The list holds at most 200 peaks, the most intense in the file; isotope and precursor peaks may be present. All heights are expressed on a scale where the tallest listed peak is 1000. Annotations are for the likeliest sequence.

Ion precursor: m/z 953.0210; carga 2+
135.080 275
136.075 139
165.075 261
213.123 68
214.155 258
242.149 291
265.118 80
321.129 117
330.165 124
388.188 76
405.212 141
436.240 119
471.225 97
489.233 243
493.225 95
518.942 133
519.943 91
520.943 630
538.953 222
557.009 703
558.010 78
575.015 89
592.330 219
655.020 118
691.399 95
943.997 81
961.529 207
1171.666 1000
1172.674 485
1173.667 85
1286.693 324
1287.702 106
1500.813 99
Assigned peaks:
  136.075 imm. Y
  214.155 a2
  242.149 b2
  265.118 internal YT
  330.165 internal TLD
  388.188 b3-NH3
  405.212 b3
  436.240 y4
  489.233 b4-NH3
  493.225 internal YTLD
  592.330 y6
  691.399 y7
  961.529 y10
  1171.666 y12
  1172.674 y12 isotope
  1286.693 y13
  1287.702 y13 isotope
  1500.813 y15
Peptide call: QLYTLDPLGNVVGVTSTK
Probability: 90%
Elemental formula: C85H141N21O28 | Calculated monoisotopic mass: 1904.0255 Da | Explained intensity: 57% | Bonds covered: 8 of 17 | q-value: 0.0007 | Protein: ATP-dependent 6-phosphofructokinase subunit beta (PFK2, P16862) | Observed mass: 1904.027 Da | Termini: one end was not made by the enzyme | Order not shown by the fragments: Q1-L2, T4-L5, P7-L8, G9-V11, G13-V14, T15-K18

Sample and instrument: Organism: Saccharomyces cerevisiae. Sample conditions: strain: BY4741; material: cells; genotype: NAT3-protein A tagged; treatment: bait Nat3p (NatB); extract: IgG affinity purification of translating ribosomes (sel-TRAP). Enzymatic digestion was performed using trypsin. The peptide ions were fragmented by HCD; the mass spectrometer was Q Exactive.